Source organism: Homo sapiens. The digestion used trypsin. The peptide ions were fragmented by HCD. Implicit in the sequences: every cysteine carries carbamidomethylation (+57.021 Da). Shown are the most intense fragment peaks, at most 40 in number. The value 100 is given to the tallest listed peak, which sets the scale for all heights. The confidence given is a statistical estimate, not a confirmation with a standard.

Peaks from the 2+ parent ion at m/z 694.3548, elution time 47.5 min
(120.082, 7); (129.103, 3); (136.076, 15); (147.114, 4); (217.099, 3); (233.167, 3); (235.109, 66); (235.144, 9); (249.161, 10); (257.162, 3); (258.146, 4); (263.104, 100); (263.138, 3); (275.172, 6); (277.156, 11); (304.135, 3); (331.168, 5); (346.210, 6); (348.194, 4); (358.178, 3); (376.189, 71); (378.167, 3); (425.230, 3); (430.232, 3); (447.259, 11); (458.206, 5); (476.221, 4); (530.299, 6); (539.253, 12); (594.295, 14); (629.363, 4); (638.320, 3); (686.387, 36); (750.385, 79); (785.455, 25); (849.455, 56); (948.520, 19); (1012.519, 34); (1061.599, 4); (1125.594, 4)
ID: DFLYVGVM[Oxidation]TAQK
Confidence: 99%
Alternative assignments: none
Elemental formula: C63H98N14O19S; Mass error: +7.0 ppm; Explained intensity: 95%; Backbone bonds with an ion: 9 of 11; Species: Homo sapiens; Stretches of unproven order: D1-F2, G6-V7
Identified fragments: Imm-F at 120.082, y1-H2O at 129.103, Imm-Y at 136.076, y1 at 147.114, a2 at 235.109, internal LY-CO at 249.161, y2-H2O at 257.162, y2-NH3 at 258.146, b2 at 263.104, y2 at 275.172, internal LY at 277.156, internal GVM[Oxidation] at 304.135, y3 at 346.210, a3 at 348.194, b3-H2O at 358.178, b3 at 376.189, y8++ at 425.230, y4-NH3 at 430.232, y4 at 447.259, y5-CH4SO at 530.299, b4 at 539.253, y5 at 594.295, y6-CH4SO at 629.363, b5 at 638.320, y7-CH4SO at 686.387, y7 at 750.385, y8-CH4SO at 785.455, y8 at 849.455, y9-CH4SO at 948.520, y9 at 1012.519, y10-CH4SO at 1061.599, y10 at 1125.594